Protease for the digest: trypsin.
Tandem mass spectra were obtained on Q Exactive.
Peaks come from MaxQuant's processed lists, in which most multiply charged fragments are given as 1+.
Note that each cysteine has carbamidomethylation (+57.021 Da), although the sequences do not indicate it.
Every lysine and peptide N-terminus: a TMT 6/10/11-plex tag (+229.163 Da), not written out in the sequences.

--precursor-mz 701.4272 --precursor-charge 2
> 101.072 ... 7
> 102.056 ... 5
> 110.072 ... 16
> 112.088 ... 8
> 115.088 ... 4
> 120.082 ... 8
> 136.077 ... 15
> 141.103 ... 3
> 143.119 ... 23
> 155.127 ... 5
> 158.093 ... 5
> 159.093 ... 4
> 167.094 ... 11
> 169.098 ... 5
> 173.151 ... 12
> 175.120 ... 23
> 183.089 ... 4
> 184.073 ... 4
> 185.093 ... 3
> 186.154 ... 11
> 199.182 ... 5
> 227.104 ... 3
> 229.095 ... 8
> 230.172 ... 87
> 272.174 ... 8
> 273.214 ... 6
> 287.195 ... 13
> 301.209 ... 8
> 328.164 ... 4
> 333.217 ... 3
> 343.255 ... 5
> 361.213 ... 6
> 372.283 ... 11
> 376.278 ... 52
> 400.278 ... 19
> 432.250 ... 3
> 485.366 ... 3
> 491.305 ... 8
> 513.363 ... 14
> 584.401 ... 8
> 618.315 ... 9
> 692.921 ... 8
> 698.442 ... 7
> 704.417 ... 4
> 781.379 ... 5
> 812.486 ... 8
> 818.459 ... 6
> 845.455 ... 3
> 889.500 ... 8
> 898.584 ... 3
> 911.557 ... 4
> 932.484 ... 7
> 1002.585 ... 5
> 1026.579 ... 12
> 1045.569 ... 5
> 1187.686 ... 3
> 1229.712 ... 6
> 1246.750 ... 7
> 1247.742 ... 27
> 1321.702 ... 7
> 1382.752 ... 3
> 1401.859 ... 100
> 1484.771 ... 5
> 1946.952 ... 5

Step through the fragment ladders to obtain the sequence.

Neutral mass 1400.840 Da (precursor m/z 701.4272, 2+).

The y-ion series, read from the C-terminus, with a start of 19.018 (water plus a proton):
y1 376.278: +357.260 = K(+229.16)
y2 491.305: +115.027 = D
y4 704.417: +213.112 = a gap (could be G + R, or N + V, in either order)
y5 818.459: +114.042 = N
y6 889.500: +71.041 = A
y7 1002.585: +113.085 = L/I
The last y ion falls 399.26 short of MH+, which corresponds to a gap (could be A + V, or G + L/I, after taking off the terminal +229.16, in either order)

Reading from the N-terminal end, the b series starts at a proton (1.007):
b1 287.195: +286.188 = G with the terminal +229.16
b2 400.278: +113.083 = L/I
b3 513.363: +113.085 = L/I
b4 584.401: +71.038 = A
b5 698.442: +114.041 = N
b6 812.486: +114.044 = N
b7 911.557: +99.071 = V
b8 1026.579: +115.022 = D
Interval from the last b ion to the full peptide (MH+ less H2O): 357.26 = K(+229.16)

The peptide in the match is GLLANNVDK, at 1400.839 Da by calculation. Telling L from I takes more than these masses.

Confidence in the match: confident
Peak identities:
376.278  y1
491.305  y2
704.417  y4
818.459  y5
889.500  y6
1002.585  y7
287.195  b1
400.278  b2
513.363  b3
584.401  b4
698.442  b5
812.486  b6
911.557  b7
1026.579  b8
372.283  a2
485.366  a3
692.921  precursor-17^2
1401.859  precursor
328.164  internal-NNV
230.172  tag ion